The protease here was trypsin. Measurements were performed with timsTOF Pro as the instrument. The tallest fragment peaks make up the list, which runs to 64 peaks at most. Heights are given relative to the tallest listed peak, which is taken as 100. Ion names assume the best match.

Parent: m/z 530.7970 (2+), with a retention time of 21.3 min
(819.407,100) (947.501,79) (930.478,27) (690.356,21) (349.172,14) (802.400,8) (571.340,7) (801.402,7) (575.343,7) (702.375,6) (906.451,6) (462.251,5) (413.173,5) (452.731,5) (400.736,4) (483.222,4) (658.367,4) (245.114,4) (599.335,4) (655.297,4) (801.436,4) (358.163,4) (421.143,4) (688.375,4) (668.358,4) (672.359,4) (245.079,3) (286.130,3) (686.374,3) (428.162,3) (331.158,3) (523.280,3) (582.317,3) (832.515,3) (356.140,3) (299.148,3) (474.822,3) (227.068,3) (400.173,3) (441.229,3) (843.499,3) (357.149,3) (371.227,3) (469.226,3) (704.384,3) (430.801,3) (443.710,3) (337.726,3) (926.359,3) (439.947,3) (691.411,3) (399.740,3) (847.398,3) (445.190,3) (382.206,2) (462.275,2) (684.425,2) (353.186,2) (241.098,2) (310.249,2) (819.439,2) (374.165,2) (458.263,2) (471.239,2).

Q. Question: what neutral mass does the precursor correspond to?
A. 1059.579 Da = 2 × (m/z − 1.00728).

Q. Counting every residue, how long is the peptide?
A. 9 residues in total.

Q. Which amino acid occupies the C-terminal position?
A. K, lysine.

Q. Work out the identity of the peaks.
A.
ion	m/z
y3 +SDK	349.172
y4 +L	462.251
y5 +I	575.343
y6 +D	690.356
y7 +E	819.407
y8 +K	947.501
b3 +IKE	371.227
b5 +DI	599.335
y2-NH3	245.114
y3-H2O	331.158
y6-H2O	672.359
y7-H2O	801.402
y8-NH3	930.478
b4-NH3	469.226
b5-NH3	582.317
a5	571.340

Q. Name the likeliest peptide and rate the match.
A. IKEDILSDK
Estimated probability: 0.99

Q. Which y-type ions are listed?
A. y3, y4, y5, y6, y7 and y8.

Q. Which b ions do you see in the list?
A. b3 and b5.

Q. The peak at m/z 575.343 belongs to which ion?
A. m/z 575.343 is labelled y5, which refers to the last 5 residues (ILSDK), charge 1+.